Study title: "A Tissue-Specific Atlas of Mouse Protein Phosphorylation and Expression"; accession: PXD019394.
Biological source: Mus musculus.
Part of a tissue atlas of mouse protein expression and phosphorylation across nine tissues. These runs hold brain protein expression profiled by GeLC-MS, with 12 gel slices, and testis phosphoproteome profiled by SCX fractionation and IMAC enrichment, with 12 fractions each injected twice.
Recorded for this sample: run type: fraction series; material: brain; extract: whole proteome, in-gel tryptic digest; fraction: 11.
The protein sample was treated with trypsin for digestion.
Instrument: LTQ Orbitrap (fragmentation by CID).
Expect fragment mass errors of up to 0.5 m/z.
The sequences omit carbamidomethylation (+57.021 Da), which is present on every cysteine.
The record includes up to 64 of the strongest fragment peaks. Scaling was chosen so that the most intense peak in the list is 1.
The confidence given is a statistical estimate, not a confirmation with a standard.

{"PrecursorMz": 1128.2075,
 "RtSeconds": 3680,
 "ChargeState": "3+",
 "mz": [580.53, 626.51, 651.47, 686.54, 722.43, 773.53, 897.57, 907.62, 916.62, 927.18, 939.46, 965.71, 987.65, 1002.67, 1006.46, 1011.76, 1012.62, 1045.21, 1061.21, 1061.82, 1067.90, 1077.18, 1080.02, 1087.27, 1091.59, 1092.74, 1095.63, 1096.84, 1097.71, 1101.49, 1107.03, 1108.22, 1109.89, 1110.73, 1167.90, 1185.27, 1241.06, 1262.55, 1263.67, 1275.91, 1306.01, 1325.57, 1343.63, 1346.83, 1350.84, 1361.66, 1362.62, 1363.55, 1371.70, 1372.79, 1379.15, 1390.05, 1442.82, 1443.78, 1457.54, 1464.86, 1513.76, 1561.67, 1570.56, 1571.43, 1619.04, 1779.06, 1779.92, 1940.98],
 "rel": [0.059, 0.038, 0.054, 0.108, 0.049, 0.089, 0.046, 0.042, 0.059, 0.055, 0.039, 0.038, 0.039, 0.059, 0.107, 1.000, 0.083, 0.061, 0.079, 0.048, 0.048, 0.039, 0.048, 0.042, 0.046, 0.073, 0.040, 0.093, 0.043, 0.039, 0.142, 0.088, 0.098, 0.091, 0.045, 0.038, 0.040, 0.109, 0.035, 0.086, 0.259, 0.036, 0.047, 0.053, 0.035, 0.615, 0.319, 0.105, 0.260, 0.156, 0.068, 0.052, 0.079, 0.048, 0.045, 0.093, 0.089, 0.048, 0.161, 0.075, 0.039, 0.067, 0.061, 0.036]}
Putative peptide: IQDVGLM[+15.9949]PM[+15.9949]GGMVPGPVSAAAPASEAAEEEDVPK
P(correct): 50%
Alternatives: IQDVGLM[+15.9949]PMGGM[+15.9949]VPGPVSAAAPASEAAEEEDVPK (35%); another sequence or form (15%)
Positional isomers that this scan does not fully resolve.
Protein's organism: Mus musculus
Precursor neutral mass: 3381.601 Da
Identified fragments for the leading candidate:
* 626.51 = b6
* 686.54 = y13++
* 773.53 = b7
* 916.62 = y8
* 987.65 = y9
* 1002.67 = y21-H2O++
* 1006.46 = b21++
* 1011.76 = y21++
* 1061.21 = y22++
* 1262.55 = b12
* 1263.67 = b12 iso1
* 1306.01 = y27++
* 1343.63 = b13-H2O
* 1361.66 = b13
* 1362.62 = b13 iso1
* 1371.70 = y13
* 1372.79 = y13 iso1
* 1379.15 = y28++
* 1442.82 = y14
* 1443.78 = y14 iso1
* 1513.76 = y15
* 1570.56 = b32++
* 1619.04 = b33++
* 1940.98 = b20